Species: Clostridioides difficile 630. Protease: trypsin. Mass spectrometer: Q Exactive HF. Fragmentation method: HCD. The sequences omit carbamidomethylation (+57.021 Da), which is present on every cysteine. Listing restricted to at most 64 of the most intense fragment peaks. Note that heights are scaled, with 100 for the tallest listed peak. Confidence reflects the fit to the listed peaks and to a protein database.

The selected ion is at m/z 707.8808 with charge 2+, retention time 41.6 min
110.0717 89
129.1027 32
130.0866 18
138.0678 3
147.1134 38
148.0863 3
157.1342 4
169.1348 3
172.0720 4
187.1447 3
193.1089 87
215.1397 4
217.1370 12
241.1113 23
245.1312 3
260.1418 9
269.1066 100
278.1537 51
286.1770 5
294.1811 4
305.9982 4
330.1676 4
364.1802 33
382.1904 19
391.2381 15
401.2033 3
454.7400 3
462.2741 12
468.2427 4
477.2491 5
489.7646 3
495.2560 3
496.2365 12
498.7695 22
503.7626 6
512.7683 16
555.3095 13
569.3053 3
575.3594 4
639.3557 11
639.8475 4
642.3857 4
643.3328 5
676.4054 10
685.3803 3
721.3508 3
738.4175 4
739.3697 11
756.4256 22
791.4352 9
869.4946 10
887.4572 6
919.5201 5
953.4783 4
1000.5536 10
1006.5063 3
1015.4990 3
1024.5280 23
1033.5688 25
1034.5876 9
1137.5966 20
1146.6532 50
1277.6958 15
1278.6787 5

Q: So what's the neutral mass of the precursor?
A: Neutral mass = 2 × (m/z − 1.00728) = 1413.747 Da.

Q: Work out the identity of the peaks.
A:
269.1066  b_2
110.0717  imm H
278.1537  y_2
1146.6532  y_10
147.1134  y_1
364.1802  b_3-H2O
129.1027  y_1-H2O
1033.5688  y_9
1024.5280  b_9
241.1113  a_2
1137.5966  b_10
382.1904  b_3
130.0866  y_1-NH3
512.7683  b_9++
1277.6958  y_11
391.2381  y_3
217.1370  int MI-CO
462.2741  y_4
496.2365  b_4
739.3697  b_6
639.3557  y_11++
676.4054  y_6
791.4352  y_7
260.1418  y_2-H2O
503.7626  b_9-H2O++
477.2491  b_8++
919.5201  y_8
286.1770  int TLA
215.1397  int TL
953.4783  b_8
575.3594  y_5
468.2427  b_8-H2O++
330.1676  int DTL
401.2033  int DTLA
569.3053  b_10++
721.3508  b_6-H2O
1006.5063  b_9-H2O
187.1447  int TL-CO
245.1312  int MI

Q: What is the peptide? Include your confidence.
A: HMINKDTLAIMK
Estimated confidence: very strong